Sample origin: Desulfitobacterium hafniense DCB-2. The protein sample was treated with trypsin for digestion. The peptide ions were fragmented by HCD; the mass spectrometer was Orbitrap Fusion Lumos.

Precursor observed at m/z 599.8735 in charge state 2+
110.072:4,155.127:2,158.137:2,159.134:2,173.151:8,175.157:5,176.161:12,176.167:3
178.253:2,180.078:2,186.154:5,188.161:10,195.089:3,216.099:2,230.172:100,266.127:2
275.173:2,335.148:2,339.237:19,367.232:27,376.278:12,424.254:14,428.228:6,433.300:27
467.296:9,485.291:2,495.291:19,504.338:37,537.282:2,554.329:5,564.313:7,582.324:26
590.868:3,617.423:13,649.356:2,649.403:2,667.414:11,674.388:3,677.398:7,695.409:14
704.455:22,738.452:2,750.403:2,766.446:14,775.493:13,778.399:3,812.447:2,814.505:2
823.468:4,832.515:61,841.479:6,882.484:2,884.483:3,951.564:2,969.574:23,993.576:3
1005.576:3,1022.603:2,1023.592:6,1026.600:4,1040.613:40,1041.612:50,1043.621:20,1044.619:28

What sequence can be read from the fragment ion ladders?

The precursor m/z of 599.8735 at charge 2+ translates to a neutral mass of 1197.732 Da.

y ions in order from the C-terminus, measured from water plus a proton (19.018):
y1 376.278: +357.260 = K(+229.16)
y2 433.300: +57.022 = G
y3 504.338: +71.038 = A
y4 617.423: +113.085 = L/I
y5 704.455: +87.032 = S
y6 775.493: +71.038 = A
y7 832.515: +57.022 = G
Delta (MH+ - last y): 366.22 = H with the terminal +229.16

b ladder, read from the N-terminal end, beginning with a proton (1.007):
b1 367.232: +366.225 = H with the terminal +229.16
b2 424.254: +57.022 = G
b3 495.291: +71.037 = A
b4 582.324: +87.033 = S
b5 695.409: +113.085 = L/I
b6 766.446: +71.037 = A
b7 823.468: +57.022 = G
Difference between MH+ less water and the last b ion: 357.26 = K(+229.16)

The matched peptide reads [+229.1629]-HGASIAGK[+229.1629] and has a calculated mass of 1197.724 Da. The steps do not tell L from I, so the letters chosen there are not shown by the ladders.

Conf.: 0.99
Peak assignments: 376.278 y1 | 433.300 y2 | 504.338 y3 | 617.423 y4 | 704.455 y5 | 775.493 y6 | 832.515 y7 | 367.232 b1 | 424.254 b2 | 495.291 b3 | 582.324 b4 | 695.409 b5 | 766.446 b6 | 823.468 b7 | 814.505 y7-H2O | 564.313 b4-H2O | 677.398 b5-H2O | 339.237 a1 | 467.296 a3 | 554.329 a4 | 667.414 a5 | 738.452 a6 | 590.868 parent-H2O++ | 216.099 int. GAS | 110.072 H immonium | 230.172 intact tag